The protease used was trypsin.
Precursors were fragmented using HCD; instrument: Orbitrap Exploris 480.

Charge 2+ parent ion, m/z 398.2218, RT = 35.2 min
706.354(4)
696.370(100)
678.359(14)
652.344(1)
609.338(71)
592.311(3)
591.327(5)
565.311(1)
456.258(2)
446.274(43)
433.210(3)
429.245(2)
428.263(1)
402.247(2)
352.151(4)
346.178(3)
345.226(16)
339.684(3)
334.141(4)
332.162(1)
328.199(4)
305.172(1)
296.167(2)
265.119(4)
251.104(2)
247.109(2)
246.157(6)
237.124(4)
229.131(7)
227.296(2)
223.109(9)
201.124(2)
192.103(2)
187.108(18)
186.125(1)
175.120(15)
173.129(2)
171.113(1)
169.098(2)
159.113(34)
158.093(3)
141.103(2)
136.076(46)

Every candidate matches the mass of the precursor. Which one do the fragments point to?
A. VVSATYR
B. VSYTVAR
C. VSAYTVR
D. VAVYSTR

(B)
Matched b and y ions by option: 2 for A, 8 for B, 5 for C and 3 for D.

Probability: 99%
Peak assignments:
ion	m/z
y1	175.120
y2	246.157
y3	345.226
y4	446.274
y5	609.338
y5²⁺	305.172
y6	696.370
b2	187.108
y1-NH3	158.093
y2-NH3	229.131
y3-NH3	328.199
y4-H2O	428.263
y4-NH3	429.245
y5-H2O	591.327
y5-NH3	592.311
y5-H2O²⁺	296.167
y6-H2O	678.359
y6-H2O²⁺	339.684
b2-H2O	169.098
b3-H2O	332.162
b4-H2O	433.210
a2	159.113
VA internal	171.113
TV-CO internal	173.129
TV internal	201.124
SY-CO internal	223.109
YT-CO internal	237.124
YT-H2O internal	247.109
SY internal	251.104
YT internal	265.119
SYT-H2O internal	334.141
SYT internal	352.151
Y immonium	136.076